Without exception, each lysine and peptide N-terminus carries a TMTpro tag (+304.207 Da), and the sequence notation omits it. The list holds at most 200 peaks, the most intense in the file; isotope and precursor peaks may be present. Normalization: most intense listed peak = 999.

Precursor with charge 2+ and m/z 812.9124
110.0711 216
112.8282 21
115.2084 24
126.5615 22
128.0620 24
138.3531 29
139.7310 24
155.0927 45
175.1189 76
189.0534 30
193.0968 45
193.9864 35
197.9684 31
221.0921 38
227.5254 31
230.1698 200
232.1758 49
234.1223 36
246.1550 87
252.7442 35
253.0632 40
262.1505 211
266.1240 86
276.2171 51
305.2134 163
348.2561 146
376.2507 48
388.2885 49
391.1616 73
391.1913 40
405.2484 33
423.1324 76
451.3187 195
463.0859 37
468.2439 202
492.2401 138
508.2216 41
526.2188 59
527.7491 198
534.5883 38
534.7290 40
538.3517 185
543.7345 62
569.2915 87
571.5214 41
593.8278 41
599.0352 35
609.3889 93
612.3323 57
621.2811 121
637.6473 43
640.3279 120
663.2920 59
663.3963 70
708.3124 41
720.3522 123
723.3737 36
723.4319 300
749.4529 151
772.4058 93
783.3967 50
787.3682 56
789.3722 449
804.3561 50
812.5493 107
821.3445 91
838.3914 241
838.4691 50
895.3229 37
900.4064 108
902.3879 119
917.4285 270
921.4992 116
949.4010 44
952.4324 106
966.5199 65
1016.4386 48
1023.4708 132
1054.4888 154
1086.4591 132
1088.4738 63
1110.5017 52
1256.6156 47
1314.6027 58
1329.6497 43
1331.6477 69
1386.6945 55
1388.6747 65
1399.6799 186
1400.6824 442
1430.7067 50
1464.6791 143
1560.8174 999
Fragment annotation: y1 451.3187 | y2 538.3517 | y3 609.3889 | y4 723.4319 | y5 838.4691 | b1 468.2439 | b2 569.2915 | b3 640.3279 | b4 787.3682 | b5 902.3879 | b6 1016.4386 | y6-CH4SO 921.4992 | b5-CH4SO 838.3914 | b6-CH4SO 952.4324 | b7-CH4SO 1023.4708 | b8-CH4SO 1110.5017 | a3 612.3323 | tag ion 305.2134
Suggested sequence: M[+31.9898]TAM[+15.9949]DNASK
Certainty: 0.90
Mods: dioxidation on M1 and oxidation on M4
Elemental formula: C53[13C]14H115N13[15N]4O24S2
Monoisotopic mass: 1623.8093 Da
Precursor mass error: +0.6 ppm
Backbone bonds with an ion: 8 of 8
Protein match: ATP synthase F(1) complex subunit gamma, mitochondrial (Atp5f1c, Q91VR2)
Protein positions: 254-262

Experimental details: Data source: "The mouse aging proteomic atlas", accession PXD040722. The sample comes from Mus musculus. Sample conditions: strain: C57BL/6J; genotype: wild type; mixed in run: ages 6, 15, 24 and 30 months. The digest was prepared with trypsin. For these measurements the instrument was Orbitrap Fusion Lumos.